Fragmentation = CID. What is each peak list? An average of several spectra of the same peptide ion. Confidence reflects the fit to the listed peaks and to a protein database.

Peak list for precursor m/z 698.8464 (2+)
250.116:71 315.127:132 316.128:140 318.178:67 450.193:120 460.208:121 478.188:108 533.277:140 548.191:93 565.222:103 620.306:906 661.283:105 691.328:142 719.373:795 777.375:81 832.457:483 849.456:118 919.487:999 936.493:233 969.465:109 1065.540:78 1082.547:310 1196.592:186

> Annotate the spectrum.
m/z 533.277: y4
m/z 620.306: y5
m/z 719.373: y6
m/z 832.457: y7
m/z 919.487: y8
m/z 1082.547: y9
m/z 1196.592: y10
m/z 315.127: b3
m/z 478.188: b4
m/z 565.222: b5
m/z 777.375: b7
m/z 1065.540: y9-NH3
m/z 548.191: b5-NH3
m/z 661.283: b6-NH3
m/z 450.193: a4

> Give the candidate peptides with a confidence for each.
AENYSLVSNFPR (confidence 0.99)

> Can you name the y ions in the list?
y4, y5, y6, y7, y8, y9 and y10.

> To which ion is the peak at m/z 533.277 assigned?
The signal at m/z 533.277 is annotated y4: the last 4 residues (NFPR), charge 1+.